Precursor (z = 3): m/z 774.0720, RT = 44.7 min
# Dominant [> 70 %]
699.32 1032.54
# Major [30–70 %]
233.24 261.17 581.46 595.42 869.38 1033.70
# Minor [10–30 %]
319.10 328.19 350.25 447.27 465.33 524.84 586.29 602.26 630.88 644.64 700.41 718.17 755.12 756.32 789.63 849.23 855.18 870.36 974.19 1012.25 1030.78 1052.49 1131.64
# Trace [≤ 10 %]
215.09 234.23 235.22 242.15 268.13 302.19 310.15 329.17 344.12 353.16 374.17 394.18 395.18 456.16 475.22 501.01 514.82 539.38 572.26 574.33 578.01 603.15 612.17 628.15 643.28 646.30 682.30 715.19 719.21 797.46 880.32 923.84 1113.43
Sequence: IFITHMHGDHVYGLPGLLGSR, probability 0.99
PTMs: none
Elemental formula: C106H162N30O27S
From protein: Ribonuclease Z (rnz, P54548)
Organism: Bacillus subtilis
Labelled peaks:
mz,ion
699.32,y7
1032.54,y10
595.42,b10++
233.24,a2
261.17,b2
869.38,y9
1033.70,y10 isotope
974.19,y18++
1030.78,y19++
789.63,y15++
855.18,y16++
700.41,y7 isotope
755.12,b13++
447.27,a4
870.36,y9 isotope
1052.49,b9
350.25,y7++
586.29,b10-H2O++
319.10,y3
1131.64,y11
602.26,y6
923.84,y17++
475.22,b4
880.32,b7
374.17,b3
682.30,y7-NH3

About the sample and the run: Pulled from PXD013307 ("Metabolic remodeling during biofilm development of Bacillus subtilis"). Sample origin: Bacillus subtilis subsp. subtilis NCIB 3610 = ATCC 6051 = DSM 10. Experimental condition: strain: NCIB 3610; material: pellicle biofilm cells; time: 28 h. Digestion was done with trypsin. Fragmentation: HCD. Fragment tolerance: 0.5 m/z.